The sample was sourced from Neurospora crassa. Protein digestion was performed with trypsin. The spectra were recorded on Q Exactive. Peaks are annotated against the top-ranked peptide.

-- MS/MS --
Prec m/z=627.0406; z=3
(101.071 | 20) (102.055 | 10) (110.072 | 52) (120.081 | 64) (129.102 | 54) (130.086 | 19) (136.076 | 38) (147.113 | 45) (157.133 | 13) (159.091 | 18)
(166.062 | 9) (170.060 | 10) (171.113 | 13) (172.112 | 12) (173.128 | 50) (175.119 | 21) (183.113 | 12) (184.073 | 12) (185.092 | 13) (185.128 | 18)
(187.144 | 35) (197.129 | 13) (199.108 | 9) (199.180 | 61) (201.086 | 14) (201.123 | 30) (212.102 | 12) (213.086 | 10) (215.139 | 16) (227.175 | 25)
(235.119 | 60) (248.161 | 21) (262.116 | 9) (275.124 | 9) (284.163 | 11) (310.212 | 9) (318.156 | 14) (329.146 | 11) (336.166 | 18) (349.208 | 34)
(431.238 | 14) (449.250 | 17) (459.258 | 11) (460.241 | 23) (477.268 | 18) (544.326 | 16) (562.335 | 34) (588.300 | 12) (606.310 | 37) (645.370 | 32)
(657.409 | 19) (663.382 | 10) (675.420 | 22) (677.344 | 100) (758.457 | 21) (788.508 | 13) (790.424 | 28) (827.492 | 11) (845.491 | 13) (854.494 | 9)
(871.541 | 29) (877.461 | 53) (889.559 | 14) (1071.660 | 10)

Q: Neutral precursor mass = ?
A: 1878.100 Da. Working: subtract the proton mass 1.00728 from the m/z, then multiply by 3.

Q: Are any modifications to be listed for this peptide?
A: No modification to report.

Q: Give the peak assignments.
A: y1 at 147.11, y2 at 248.16, y3 at 349.21, y4 at 477.27, y5 at 606.31, y6 at 677.34, y7 at 790.42, y8 at 877.46, b2 at 227.18, b5 at 562.34, b6 at 675.42, b7 at 788.51, b8 at 889.56, y1-H2O at 129.10, y1-NH3 at 130.09, y4-H2O at 459.26, y4-NH3 at 460.24, y5-H2O at 588.30, b5-H2O at 544.33, b6-H2O at 657.41, b8-H2O at 871.54, b10-H2O at 1071.66, a2 at 199.18, internal LA-CO at 157.13, internal LS-CO at 173.13, internal LS-H2O at 183.11, internal LA at 185.13, internal TI-CO at 187.14, internal TI-H2O at 197.13, internal AE at 201.09, internal LS at 201.12, internal TI at 215.14, internal PH at 235.12, internal PHT-H2O at 318.16, internal AEQ at 329.15, internal PHT at 336.17, internal LPHT at 449.25, internal PHTILT at 663.38, immonium Q at 101.07, immonium E at 102.06, immonium H at 110.07

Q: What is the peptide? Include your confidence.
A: ILPHTILTLSLAEQTTK
Confidence: 90%
Next best: none found

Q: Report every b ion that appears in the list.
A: b2, b5, b6, b7 and b8.

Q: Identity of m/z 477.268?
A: Ion y4 is the peak at m/z 477.268: the last 4 residues (QTTK), charge 1+.

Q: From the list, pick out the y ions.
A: y1, y2, y3, y4, y5, y6, y7 and y8.

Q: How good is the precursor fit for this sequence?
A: The calculated value is m/z 627.0348, and the resulting error is +9.2 ppm.